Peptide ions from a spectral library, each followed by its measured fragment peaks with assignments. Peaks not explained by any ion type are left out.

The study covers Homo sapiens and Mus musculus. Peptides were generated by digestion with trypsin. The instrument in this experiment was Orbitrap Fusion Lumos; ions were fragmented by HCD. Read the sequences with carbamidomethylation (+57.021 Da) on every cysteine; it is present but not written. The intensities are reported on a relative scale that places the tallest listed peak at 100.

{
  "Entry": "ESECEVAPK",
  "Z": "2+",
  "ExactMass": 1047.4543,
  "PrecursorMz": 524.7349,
  "mz_values": [147.113, 189.087, 199.071, 226.155, 244.165, 272.070, 290.080, 315.202, 328.114, 414.271, 460.184, 488.144, 543.313, 617.188, 703.344, 814.370, 832.389, 919.418],
  "intensity_values": [26, 9, 32, 13, 100, 10, 15, 88, 19, 28, 7, 11, 41, 24, 63, 8, 35, 23],
  "label": ["y1", "a2", "b2-H2O", "y2-H2O", "y2", "int(EC-H2O)", "int(EC)", "y3", "b3-H2O", "y4", "int(CEVA)", "b4-H2O", "y5", "b5-H2O", "y6", "y7-H2O", "y7", "y8"]
}
Match probability: 0.99

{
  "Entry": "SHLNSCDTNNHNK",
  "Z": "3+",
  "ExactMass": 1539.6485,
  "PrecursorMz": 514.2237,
  "mz_values": [147.113, 197.103, 207.087, 216.098, 225.098, 228.134, 252.109, 261.156, 270.133, 315.166, 320.172, 338.182, 364.178, 381.191, 398.215, 452.226, 495.231, 501.707, 508.551, 512.257, 521.246, 539.258, 545.224, 602.243, 609.275, 626.301, 650.274, 658.786, 699.286, 710.320, 727.348, 814.315, 824.365, 825.349, 842.374, 985.380, 1002.406, 1089.439, 1143.445],
  "intensity_values": [8, 16, 5, 5, 100, 7, 6, 23, 11, 6, 7, 33, 20, 48, 12, 28, 5, 10, 7, 19, 11, 27, 11, 13, 14, 32, 12, 27, 7, 14, 27, 26, 7, 14, 28, 6, 7, 15, 9],
  "label": ["y1", "a2", "b2-H2O", "int(TN)", "b2", "int(LN)", "int(NH)", "y2", "b5(2+)", "int(LNS)", "b3-H2O", "b3", "y6(2+)", "y3-NH3", "y3", "b4", "y4-NH3", "y8(2+)", "precursor-NH3(3+)", "y4", "b5-H2O", "b5", "y9(2+)", "y10(2+)", "y5-NH3", "y5", "y11-NH3(2+)", "y11(2+)", "b6", "y6-NH3", "y6", "b7", "y7-H2O", "y7-NH3", "y7", "y8-NH3", "y8", "y9", "b10"]
}
Match probability: 0.99

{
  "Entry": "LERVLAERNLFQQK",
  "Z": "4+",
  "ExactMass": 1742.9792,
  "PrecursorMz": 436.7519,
  "mz_values": [147.113, 215.139, 257.161, 258.145, 275.172, 385.220, 386.204, 399.236, 470.309, 498.304, 501.292, 531.789, 541.310, 544.306, 550.298, 558.794, 567.307, 597.852, 611.388, 614.845, 623.851, 664.876, 671.386],
  "intensity_values": [18, 5, 5, 9, 5, 8, 9, 13, 9, 17, 20, 8, 28, 100, 4, 6, 36, 14, 4, 20, 11, 8, 7],
  "label": ["y1", "a2", "y2-H2O", "y2-NH3", "y2", "y3-H2O", "y3-NH3", "b3", "a4", "b4", "y12(3+)", "y8(2+)", "b9(2+)", "y13(3+)", "y4", "y9-NH3(2+)", "y9(2+)", "b10(2+)", "b5", "y10-H2O(2+)", "y10(2+)", "y11-NH3(2+)", "b11(2+)"]
}
Match probability: 0.99